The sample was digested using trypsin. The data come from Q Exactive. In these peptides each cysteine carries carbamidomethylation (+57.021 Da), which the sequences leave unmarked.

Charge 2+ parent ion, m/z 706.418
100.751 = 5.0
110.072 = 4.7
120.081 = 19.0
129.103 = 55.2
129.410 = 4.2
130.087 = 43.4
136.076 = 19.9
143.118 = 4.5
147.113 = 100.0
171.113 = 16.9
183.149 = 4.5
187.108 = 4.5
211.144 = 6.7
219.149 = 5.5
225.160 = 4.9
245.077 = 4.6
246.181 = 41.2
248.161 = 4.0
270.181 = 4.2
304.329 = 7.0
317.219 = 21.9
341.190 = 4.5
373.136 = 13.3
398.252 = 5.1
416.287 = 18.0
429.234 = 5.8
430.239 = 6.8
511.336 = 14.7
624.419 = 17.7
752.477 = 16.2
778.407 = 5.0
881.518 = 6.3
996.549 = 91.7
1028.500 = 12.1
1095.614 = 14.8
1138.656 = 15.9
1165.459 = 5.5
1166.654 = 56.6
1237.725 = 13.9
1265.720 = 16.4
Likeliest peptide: RIQILQEDVAVK
Certainty: 99%
Alternatives: -
Formula: C62H110N18O19
Monoisotopic mass: 1410.8195 Da
Explained intensity: 82%
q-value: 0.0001
Fragment ions:
129.103 → y1-H2O
130.087 → y1-NH3
143.118 → int. VA-CO
147.113 → y1
171.113 → int. VA
245.077 → int. ED
246.181 → y2
270.181 → int. VAV
317.219 → y3
373.136 → int. QED
398.252 → b3
416.287 → y4
511.336 → b4
624.419 → b5
752.477 → b6
881.518 → b7
996.549 → b8
1095.614 → b9
1138.656 → a10
1166.654 → b10
1237.725 → y11-H2O
1265.720 → b11